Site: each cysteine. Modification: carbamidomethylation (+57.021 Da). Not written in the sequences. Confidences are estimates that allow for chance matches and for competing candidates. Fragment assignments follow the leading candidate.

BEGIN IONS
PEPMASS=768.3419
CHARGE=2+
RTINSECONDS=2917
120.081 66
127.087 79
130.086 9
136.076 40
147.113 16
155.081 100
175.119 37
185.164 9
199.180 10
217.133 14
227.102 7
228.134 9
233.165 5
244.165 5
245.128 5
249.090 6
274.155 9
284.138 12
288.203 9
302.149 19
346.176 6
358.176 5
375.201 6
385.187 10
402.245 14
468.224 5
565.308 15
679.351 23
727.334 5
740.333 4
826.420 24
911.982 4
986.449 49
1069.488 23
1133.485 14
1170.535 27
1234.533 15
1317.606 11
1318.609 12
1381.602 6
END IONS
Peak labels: 175.119 y1, 288.203 y2, 402.245 y3, 565.308 y4, 679.351 y5, 826.420 y6, 986.449 y7, 1133.485 y8, 1234.533 y9, 1381.602 y10, 155.081 b2, 302.149 b3, 1069.488 y8-CH4SO, 1170.535 y9-CH4SO, 1317.606 y10-CH4SO, 284.138 b3-H2O, 385.187 b4-H2O, 127.087 a2, 274.155 a3, 217.133 int PF-CO, 228.134 int NI, 245.128 int PF, 249.090 int TM[Oxidation], 346.176 int PFT, 120.081 imm(F), 136.076 imm(Y), 1318.609 y10-CH4SO 13C
Top candidate: GPFTM[Oxidation]CFNYNIR 99%
PTMs: oxidation on M5; Chemical formula: C68H98N18O19S2; Monoisotopic mass: 1534.6697 Da; Explained intensity: 88%; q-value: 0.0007; Residues the ladder does not order: G1-P2

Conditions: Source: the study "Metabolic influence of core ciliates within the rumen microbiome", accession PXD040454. Taxonomy: Capra hircus. Conditions of this sample: material: rumen fluid. Proteolysis: trypsin. The instrument used was Q Exactive HF.